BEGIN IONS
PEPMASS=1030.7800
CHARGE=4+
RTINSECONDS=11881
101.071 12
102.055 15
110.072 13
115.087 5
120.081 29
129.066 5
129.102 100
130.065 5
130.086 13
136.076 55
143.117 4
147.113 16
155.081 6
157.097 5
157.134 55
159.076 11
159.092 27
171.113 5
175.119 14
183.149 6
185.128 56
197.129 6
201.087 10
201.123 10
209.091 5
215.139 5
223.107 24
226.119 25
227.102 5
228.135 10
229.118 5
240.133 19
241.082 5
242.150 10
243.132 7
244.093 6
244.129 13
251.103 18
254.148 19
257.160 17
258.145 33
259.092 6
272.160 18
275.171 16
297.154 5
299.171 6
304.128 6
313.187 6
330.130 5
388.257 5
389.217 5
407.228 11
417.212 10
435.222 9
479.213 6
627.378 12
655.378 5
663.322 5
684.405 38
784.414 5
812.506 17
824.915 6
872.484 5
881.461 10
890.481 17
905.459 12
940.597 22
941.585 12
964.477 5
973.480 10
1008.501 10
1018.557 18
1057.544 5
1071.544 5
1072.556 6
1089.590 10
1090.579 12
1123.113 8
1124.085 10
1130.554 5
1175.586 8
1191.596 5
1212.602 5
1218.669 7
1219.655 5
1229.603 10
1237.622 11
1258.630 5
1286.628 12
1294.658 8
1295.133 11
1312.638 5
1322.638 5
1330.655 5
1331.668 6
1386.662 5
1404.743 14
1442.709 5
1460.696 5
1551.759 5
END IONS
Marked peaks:
ion	m/z
y1 +K	147.11
y2 +Q	275.17
y3 +I	388.26
y6 +PAA	627.38
y7 +G	684.41
y8 +K	812.51
y9 +K	940.60
y11 +YD	1218.67
y12 +W	1404.74
y14 2+ +Q[Deamidated]D	824.92
y15 2+ +I	881.46
y22 2+	1295.13
y23 2+ +A	1330.66
y25 3+ +EE	973.48
y27 2+ +AL	1551.76
y31 3+	1191.60
y34 3+ +SYL	1312.64
b2 +LA	185.13
b3 +S	272.16
b4 +Y	435.22
b6 +LD	663.32
b8 +KV	890.48
b9 +Q	1018.56
b10 +A	1089.59
y1-H2O	129.10
y1-NH3	130.09
y2-NH3	258.15
y5-NH3 2+	257.16
y21-NH3 2+	1229.60
y22-NH3 2+	1286.63
y24-NH3 2+	1386.66
b3-H2O	254.15
b4-H2O	417.21
b8-H2O	872.48
b10-NH3	1072.56
b25-H2O 2+	1442.71
a2	157.13
a4	407.23
int. GP	155.08
int. AS	159.08
int. EA	201.09
int. LD-CO	201.12
int. LE-CO	215.14
int. SY-CO	223.11
int. GPA	226.12
int. VQ	228.14
int. LD	229.12
int. PAA	240.13
int. EE-H2O	241.08
int. IQ	242.15
int. LE	243.13
int. EN	244.09
int. DK	244.13
int. SY	251.10
int. EE	259.09
int. GPAA	297.15
int. VQA	299.17
int. QAL	313.19
int. EEA	330.13
int. SYLD	479.21
Imm-Q	101.07
Imm-E	102.06
Imm-Y	136.08
Imm-W	159.09
Candidates:
  LASYLDKVQALEEANNDLENKIQ[Deamidated]DWYDKKGPAAIQK (prob. 60%)
  LASYLDKVQALEEAN[Deamidated]NDLENKIQDWYDKKGPAAIQK (prob. 20%)
  LASYLDKVQALEEANNDLENKIQDWYDKKGPAAIQK selected as M+1 (prob. 10%)
  LASYLDKVQALEEANN[Deamidated]DLENKIQDWYDKKGPAAIQK (prob. 5%)
Protein: Keratin, type I cytoskeletal 9 (KRT9, P35527) | Position in protein: 164-199 | Organism: Homo sapiens | Precursor neutral mass: 4119.091 Da

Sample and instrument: Organism(s): Homo sapiens. Cytoplasmic protein fraction of PBMCs, tryptic digest, shotgun LC-MS/MS on a Q Exactive. Conditions of this sample: material: peripheral blood mononuclear cells; treatment: inflammatory stimulation plus dexamethasone; extract: cytoplasmic proteins. The digesting enzyme was trypsin. Fragmentation by HCD.